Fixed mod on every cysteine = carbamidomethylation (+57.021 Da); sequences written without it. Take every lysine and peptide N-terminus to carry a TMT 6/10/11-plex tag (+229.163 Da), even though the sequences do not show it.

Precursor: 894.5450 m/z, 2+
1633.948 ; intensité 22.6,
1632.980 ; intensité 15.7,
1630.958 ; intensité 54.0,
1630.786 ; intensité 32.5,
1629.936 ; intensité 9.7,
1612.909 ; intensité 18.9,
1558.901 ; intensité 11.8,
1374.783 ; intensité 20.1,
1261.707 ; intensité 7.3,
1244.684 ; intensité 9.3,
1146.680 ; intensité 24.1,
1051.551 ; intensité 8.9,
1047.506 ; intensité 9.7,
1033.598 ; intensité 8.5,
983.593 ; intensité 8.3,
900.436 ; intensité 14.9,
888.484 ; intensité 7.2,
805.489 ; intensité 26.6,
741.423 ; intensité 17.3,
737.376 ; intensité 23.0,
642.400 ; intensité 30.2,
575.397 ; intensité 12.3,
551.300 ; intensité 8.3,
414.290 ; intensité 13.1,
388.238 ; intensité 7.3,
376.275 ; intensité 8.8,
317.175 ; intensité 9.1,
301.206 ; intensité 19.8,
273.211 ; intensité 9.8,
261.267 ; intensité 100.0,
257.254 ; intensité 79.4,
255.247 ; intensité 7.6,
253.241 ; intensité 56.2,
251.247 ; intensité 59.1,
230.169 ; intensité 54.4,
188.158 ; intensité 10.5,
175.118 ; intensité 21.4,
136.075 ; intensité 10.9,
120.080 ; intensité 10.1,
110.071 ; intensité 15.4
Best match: AILDLIDCIKR
Est. probability: 99%
Other contenders: none
Precursor mass error: +0.5 ppm | Explained intensity: 28% | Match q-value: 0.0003 | Source protein: Plastin-3 (MGAL_10B016256, A0A8B6C763) | Position in protein: 543-553 | Species: Mytilus galloprovincialis | Order taken from the database: I6-D7, C8-K10
Peak labels:
y1 175.118
cleaved tag 230.169
a1 273.211
b1 301.206
b2 414.290
b4 642.400
y4 805.489
b7 983.593
y6 1033.598
y7 1146.680
y8-NH3 1244.684
y8 1261.707
y9 1374.783
Looks chimeric with: GTYWYFPGVAELR (2+, m/z 894.47): b2 388.238, b3 551.300, b4 737.376, y7 741.423, y8 888.484, b5 900.436, b6 1047.506, y9 1051.551

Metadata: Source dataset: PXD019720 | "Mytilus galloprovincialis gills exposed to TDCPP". In terms of species, the sample is from Mytilus galloprovincialis. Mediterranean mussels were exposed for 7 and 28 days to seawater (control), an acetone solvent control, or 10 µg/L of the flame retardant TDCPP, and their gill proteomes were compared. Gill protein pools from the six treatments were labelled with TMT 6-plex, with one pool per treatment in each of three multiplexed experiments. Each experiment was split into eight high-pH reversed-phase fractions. Peptides were produced with trypsin as the protease. Measured on LTQ Orbitrap Elite.